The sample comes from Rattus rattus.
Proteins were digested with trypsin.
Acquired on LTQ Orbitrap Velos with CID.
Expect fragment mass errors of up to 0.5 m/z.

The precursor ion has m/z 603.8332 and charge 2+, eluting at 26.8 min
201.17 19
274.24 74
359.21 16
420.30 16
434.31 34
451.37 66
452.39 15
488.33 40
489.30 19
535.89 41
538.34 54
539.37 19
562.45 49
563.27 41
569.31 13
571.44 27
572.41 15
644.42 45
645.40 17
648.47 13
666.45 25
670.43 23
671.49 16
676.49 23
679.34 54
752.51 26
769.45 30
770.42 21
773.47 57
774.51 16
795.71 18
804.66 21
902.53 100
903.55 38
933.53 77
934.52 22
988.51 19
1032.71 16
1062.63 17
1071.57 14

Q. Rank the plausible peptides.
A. [iTRAQ8plex]-EEIQEVR - 99%

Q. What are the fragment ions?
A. 274.24 is y2 | 434.31 is b1 | 644.42 is y5 | 645.40 is y5 M+1 | 648.47 is a3 | 676.49 is b3 | 773.47 is y6 | 774.51 is y6 M+1 | 933.53 is b5 | 934.52 is b5 M+1 | 1032.71 is b6